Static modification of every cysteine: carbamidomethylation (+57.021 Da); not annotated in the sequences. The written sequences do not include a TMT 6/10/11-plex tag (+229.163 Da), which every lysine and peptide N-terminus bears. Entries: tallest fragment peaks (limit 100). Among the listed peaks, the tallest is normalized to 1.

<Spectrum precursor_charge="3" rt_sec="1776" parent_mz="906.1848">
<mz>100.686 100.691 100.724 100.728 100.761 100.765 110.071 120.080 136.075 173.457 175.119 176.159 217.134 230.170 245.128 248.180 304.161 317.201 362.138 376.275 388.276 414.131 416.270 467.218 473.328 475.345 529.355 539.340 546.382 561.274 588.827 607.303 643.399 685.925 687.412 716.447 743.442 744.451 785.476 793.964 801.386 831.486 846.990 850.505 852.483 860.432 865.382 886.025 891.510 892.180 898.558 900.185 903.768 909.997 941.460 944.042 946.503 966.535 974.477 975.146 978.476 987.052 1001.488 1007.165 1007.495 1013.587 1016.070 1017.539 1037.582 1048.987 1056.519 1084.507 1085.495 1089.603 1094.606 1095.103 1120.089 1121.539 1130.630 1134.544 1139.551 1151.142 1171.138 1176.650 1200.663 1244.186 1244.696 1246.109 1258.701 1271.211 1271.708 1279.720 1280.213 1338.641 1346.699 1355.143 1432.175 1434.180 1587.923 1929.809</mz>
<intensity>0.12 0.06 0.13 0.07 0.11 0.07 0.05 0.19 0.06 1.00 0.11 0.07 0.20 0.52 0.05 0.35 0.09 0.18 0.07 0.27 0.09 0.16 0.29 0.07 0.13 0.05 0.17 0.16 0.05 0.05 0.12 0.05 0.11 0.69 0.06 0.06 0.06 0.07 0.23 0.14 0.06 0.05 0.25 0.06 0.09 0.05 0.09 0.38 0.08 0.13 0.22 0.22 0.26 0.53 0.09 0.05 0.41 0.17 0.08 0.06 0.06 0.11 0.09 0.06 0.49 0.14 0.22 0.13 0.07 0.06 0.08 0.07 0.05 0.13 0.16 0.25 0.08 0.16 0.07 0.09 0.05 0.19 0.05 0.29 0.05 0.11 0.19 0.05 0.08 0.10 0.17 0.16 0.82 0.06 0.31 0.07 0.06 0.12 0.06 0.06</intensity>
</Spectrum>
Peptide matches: {"SVINTSDAITDKDIVFYK": "confident"}
PTMs: only the fixed ones
Formula: C115[13C]12H205N24[15N]3O37
Bonds covered: 17 of 17
Species: Homo sapiens
Observed mass: 2715.533 Da
Residues the ladder does not order: none
Matched peaks: 120.08 = imm(F); 136.08 = imm(Y); 230.17 = cleaved tag; 317.20 = b1; 376.28 = y1; 388.28 = a2; 416.27 = b2; 529.36 = b3; 539.34 = y2; 643.40 = b4; 685.93 = y7++; 716.45 = a5; 743.44 = y8++; 744.45 = b5; 785.48 = y4; 793.96 = y9++; 831.49 = b6; 850.51 = y10++; 852.48 = b12++; 886.03 = y11++; 898.56 = y5; 900.19 = prec-H2O+++; 910.00 = b13++; 946.50 = b7; 966.54 = b14++; 987.05 = y13++; 1013.59 = y6; 1016.07 = b15++; 1017.54 = b8; 1037.58 = y14++; 1089.60 = b16++; 1094.61 = y15++; 1095.10 = y15++ M+1; 1130.63 = b9; 1151.14 = y16++; 1171.14 = b17++; 1200.66 = y17++; 1346.70 = b11

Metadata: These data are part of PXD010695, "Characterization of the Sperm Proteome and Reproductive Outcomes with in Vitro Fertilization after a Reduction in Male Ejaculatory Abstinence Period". Species of origin: Homo sapiens. The sample: material: sperm from semen; clinical group: normal. The enzyme used for digestion was trypsin. MS2 spectra: HCD, acquired on Orbitrap Fusion.